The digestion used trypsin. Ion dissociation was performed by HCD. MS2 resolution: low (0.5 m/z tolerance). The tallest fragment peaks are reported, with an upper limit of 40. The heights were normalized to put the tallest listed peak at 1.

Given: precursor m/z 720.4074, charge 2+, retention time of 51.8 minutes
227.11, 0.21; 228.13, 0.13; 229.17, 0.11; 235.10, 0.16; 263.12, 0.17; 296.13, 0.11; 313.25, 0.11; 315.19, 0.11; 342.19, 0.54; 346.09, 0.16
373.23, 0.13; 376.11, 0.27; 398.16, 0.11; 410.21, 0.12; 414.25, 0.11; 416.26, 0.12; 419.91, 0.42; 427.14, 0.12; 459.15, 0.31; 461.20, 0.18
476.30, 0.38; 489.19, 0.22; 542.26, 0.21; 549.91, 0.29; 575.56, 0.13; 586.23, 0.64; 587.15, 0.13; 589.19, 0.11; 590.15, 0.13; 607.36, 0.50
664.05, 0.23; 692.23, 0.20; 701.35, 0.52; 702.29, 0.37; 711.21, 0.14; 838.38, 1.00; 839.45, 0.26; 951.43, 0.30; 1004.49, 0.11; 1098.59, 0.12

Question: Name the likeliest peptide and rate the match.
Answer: LLDFLHDGIQIR - very strong

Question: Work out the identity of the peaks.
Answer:
* 838.38 = y7
* 586.23 = y5
* 342.19 = b3
* 701.35 = y6
* 607.36 = y10^2+
* 419.91 = y7^2+
* 476.30 = y8^2+
* 951.43 = y8
* 549.91 = y9^2+
* 839.45 = y7 13C
* 664.05 = y11^2+
* 489.19 = b4
* 227.11 = b2
* 461.20 = a4
* 711.21 = p-H2O^2+
* 587.15 = y5 13C
* 1098.59 = y9
* 416.26 = y3
* 398.16 = y3-H2O

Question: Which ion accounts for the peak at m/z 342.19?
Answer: Assignment for m/z 342.19: b3, i.e. the first 3 residues (LLD), charge 1+.

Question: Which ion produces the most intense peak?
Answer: Assignment for m/z 838.38: y7, i.e. the last 7 residues (HDGIQIR), charge 1+.